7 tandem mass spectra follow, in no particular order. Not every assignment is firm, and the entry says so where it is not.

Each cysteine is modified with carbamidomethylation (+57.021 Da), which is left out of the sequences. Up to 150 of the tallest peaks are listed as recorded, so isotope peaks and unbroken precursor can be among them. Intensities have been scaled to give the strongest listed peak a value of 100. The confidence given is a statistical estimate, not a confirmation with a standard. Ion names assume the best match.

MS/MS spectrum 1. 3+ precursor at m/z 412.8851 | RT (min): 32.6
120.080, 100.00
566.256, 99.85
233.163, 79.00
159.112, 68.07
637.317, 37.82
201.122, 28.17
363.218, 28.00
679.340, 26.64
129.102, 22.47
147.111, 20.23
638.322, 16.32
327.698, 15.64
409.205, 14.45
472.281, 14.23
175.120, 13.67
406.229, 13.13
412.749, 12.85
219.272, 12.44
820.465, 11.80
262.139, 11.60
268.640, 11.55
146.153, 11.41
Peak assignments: -
Leading candidate: unknown
Measured neutral mass: 1235.633 Da

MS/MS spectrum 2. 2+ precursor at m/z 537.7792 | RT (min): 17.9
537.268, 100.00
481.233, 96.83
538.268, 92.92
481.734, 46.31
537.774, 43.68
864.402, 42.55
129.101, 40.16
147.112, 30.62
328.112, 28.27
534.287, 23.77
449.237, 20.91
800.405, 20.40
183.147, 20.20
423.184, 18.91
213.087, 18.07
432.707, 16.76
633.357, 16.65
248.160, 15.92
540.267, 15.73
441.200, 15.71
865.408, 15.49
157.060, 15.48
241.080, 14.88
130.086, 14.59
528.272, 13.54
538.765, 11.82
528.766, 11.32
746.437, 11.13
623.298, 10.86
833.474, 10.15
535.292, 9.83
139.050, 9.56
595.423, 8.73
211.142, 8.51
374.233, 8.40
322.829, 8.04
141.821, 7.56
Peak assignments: -
Leading candidate: unidentified
Measured neutral mass: 1073.544 Da

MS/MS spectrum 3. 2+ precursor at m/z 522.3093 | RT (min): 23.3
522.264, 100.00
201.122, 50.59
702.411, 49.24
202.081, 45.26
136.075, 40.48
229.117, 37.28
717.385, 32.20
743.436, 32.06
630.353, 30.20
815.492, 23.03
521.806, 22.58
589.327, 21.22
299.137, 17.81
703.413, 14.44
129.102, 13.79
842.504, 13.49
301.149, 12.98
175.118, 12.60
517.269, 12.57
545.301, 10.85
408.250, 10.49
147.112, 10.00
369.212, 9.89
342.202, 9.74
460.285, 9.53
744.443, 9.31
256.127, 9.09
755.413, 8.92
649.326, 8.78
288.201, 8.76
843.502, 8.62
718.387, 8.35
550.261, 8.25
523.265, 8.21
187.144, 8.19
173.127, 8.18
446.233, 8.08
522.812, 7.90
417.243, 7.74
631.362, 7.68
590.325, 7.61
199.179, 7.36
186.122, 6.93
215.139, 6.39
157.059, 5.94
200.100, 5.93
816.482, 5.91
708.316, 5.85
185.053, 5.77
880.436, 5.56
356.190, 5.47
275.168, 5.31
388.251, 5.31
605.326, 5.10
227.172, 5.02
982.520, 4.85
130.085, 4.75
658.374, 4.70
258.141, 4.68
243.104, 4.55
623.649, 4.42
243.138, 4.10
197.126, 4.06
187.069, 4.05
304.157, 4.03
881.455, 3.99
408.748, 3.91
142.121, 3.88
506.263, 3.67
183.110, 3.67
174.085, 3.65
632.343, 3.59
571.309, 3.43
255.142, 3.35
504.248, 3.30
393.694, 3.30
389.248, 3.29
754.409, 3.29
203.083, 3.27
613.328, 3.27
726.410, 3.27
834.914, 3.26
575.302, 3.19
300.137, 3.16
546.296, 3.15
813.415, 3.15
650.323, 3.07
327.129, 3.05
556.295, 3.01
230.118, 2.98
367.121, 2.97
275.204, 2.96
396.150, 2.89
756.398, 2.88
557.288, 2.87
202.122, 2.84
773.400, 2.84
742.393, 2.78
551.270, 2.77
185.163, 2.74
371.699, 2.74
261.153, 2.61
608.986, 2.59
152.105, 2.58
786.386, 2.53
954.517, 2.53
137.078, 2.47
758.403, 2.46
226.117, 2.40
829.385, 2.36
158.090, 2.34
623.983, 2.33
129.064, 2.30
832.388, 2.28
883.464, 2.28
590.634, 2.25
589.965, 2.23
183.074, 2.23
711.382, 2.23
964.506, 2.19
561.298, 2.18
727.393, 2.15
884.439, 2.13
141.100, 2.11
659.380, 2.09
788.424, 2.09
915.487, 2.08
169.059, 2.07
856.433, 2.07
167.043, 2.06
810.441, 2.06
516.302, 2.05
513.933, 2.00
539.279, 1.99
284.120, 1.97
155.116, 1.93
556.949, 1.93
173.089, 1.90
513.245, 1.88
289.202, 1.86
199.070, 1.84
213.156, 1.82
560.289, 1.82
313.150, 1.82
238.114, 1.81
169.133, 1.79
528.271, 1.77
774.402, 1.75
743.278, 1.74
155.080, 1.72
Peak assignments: 147.112 y1; 275.204 y2; 389.248 y3; 460.285 y4; 589.327 y5; 702.411 y6; 815.492 y7; 408.250 y7^2; 229.117 b2; 342.202 b3; 129.102 y1-H2O; 130.085 y1-NH3; 201.122 a2; 230.118 b2+i; 408.748 y7^2+i; 590.325 y5+i; 703.413 y6+i
Leading candidate: DLILEANKK (high, 99%)
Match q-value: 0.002
Measured neutral mass: 1042.604 Da

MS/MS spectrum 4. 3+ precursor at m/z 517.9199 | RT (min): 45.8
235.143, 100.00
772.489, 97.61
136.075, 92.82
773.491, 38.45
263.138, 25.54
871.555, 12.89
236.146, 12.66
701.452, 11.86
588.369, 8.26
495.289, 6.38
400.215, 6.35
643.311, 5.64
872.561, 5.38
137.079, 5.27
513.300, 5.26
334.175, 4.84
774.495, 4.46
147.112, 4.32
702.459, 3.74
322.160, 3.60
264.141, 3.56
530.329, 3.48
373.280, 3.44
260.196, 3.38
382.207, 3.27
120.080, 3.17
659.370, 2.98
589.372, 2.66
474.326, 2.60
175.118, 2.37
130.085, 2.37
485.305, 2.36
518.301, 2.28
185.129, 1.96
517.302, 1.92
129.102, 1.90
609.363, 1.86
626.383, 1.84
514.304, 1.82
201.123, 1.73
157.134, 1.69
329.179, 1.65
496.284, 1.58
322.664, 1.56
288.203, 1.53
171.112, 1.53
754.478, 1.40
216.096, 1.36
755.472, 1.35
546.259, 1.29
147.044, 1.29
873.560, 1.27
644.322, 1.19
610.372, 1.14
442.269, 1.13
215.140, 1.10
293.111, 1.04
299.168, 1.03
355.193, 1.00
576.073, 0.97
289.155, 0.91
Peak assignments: -
Leading candidate: no peptide assigned
Measured neutral mass: 1550.738 Da

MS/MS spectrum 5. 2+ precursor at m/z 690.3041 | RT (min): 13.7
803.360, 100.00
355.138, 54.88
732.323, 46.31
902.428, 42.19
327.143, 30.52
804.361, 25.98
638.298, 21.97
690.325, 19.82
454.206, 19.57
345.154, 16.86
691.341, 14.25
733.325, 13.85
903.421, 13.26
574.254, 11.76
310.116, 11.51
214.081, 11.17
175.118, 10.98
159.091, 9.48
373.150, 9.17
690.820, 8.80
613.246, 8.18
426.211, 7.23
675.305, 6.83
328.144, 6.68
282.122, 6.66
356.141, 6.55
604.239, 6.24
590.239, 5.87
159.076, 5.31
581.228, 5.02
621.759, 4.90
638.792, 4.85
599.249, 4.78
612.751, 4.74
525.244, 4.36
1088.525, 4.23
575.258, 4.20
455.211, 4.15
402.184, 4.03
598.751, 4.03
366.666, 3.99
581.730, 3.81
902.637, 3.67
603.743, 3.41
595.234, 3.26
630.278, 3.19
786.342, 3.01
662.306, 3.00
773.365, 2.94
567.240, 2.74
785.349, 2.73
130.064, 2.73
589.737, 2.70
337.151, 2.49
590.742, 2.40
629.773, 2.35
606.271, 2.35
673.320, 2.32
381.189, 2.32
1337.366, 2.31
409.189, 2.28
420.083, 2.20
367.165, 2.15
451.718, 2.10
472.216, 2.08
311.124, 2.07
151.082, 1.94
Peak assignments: -
Leading candidate: unknown
Measured neutral mass: 1378.594 Da

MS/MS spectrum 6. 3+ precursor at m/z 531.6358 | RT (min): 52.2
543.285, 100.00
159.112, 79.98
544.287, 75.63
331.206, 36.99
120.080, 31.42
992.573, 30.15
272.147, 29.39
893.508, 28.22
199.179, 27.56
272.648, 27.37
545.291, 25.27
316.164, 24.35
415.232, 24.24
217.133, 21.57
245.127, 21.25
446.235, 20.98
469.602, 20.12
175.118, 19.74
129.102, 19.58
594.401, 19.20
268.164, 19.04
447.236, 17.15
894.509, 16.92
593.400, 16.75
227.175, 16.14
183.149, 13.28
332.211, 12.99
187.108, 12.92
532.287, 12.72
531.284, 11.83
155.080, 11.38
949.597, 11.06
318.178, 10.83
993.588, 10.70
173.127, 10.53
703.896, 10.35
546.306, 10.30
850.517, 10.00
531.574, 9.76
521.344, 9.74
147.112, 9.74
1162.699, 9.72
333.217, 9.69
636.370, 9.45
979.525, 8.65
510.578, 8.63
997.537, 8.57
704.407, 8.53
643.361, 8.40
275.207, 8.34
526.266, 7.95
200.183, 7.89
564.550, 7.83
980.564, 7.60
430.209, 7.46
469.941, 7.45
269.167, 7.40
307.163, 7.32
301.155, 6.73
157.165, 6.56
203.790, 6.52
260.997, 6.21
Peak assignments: 147.112 y1; 275.207 y2; 521.344 y4; 636.370 y5; 893.508 y8; 992.573 y9; 703.896 y13^2; 469.602 y13^3; 187.108 b2; 129.102 y1-H2O; 159.112 a2; 316.164 internal PFA; 318.178 internal FAV; 415.232 internal VPFA; 120.080 immonium F; 894.509 y8+i
Leading candidate: SVPFAVVGSIDFVKK (fairly high, 90%)
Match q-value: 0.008
Measured neutral mass: 1591.886 Da

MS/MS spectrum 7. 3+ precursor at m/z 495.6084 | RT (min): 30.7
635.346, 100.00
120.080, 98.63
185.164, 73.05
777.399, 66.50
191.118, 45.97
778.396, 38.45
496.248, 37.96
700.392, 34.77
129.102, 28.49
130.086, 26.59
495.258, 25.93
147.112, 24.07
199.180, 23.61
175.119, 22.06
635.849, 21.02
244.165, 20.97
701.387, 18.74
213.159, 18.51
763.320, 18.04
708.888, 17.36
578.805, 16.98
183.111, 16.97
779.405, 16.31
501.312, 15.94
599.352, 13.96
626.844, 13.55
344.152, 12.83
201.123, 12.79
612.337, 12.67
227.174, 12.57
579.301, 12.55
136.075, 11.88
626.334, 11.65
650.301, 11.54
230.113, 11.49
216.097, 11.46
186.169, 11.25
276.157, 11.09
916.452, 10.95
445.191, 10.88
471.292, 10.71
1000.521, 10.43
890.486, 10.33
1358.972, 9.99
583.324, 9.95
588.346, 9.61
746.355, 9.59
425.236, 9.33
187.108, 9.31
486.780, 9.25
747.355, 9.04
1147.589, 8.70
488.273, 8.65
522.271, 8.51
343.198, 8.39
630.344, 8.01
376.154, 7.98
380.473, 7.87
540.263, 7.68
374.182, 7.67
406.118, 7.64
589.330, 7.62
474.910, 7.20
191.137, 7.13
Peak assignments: -
Leading candidate: unassigned
Measured neutral mass: 1483.803 Da

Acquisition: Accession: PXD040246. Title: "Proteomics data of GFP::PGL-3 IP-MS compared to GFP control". Sampled organism(s): Caenorhabditis elegans. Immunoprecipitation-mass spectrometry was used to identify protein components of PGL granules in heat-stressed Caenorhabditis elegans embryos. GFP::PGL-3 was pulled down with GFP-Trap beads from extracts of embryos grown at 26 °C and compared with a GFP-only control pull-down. Recorded for this sample: material: embryos; treatment: heat stress (26 °C); extract: GFP-Trap immunoprecipitation. Proteolytic enzyme: trypsin. Fragmentation by HCD; spectra measured on Orbitrap Exploris 480.